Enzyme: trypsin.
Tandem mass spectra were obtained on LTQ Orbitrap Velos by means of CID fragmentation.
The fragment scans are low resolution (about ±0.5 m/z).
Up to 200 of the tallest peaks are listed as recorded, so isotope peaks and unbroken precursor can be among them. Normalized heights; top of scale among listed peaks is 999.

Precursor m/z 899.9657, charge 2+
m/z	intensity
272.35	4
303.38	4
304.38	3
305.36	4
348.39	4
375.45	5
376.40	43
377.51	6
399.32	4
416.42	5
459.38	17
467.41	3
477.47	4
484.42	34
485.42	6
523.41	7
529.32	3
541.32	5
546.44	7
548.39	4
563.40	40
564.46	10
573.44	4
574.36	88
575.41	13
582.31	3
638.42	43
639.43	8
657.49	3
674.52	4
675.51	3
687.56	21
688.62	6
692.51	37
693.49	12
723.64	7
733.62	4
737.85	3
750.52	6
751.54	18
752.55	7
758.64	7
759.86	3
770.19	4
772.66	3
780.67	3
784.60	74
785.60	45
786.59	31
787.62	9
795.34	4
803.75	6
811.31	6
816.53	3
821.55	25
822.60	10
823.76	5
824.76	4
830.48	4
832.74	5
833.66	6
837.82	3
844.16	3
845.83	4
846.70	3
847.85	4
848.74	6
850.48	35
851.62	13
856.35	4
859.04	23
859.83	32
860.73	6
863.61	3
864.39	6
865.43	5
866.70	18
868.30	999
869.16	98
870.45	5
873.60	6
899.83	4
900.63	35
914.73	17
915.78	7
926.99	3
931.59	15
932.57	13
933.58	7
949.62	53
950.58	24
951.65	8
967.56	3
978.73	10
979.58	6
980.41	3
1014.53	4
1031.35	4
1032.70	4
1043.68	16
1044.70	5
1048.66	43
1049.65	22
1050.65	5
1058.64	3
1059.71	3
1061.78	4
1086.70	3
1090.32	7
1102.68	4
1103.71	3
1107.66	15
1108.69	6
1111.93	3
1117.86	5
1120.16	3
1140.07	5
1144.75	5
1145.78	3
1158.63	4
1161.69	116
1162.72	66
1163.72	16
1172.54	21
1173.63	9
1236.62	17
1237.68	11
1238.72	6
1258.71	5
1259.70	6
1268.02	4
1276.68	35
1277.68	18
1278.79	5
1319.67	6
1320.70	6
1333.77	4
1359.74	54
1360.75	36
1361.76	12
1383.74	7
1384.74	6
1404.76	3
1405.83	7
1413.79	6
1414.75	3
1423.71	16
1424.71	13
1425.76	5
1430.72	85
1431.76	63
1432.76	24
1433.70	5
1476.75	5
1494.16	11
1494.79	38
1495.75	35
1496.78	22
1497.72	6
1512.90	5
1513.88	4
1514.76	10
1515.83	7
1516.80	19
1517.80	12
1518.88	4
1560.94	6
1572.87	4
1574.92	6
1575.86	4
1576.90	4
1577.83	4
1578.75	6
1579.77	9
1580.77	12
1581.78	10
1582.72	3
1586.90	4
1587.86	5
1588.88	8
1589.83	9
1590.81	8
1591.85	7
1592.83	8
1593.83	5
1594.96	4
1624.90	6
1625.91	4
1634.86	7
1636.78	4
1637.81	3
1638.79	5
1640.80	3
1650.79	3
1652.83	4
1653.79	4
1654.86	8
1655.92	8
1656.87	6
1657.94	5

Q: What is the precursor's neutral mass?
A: The value is 1797.917 Da, the product of (m/z − 1.00728) and 2.

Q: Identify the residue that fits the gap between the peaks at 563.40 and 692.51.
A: Observed 129.11, residue mass 129.04, matched to glutamate (E).

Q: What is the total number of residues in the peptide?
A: The peptide has 12 residues.

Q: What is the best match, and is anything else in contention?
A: [iTRAQ8plex]-AM[Oxidation]DLVQEEFLQR (prob. 99%)

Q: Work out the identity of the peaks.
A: 563.40 is y4 | 692.51 is y5 | 821.55 is y6 | 949.62 is y7 | 1048.66 is y8 | 1161.69 is y9 | 1276.68 is y10 | 376.40 is b1 | 638.42 is b3 | 850.48 is b5 | 377.51 is b1 M+1 | 564.46 is y4 M+1 | 639.43 is b3 M+1 | 693.49 is y5 M+1 | 822.60 is y6 M+1 | 851.62 is b5 M+1 | 1049.65 is y8 M+1 | 1162.72 is y9 M+1 | 1277.68 is y10 M+1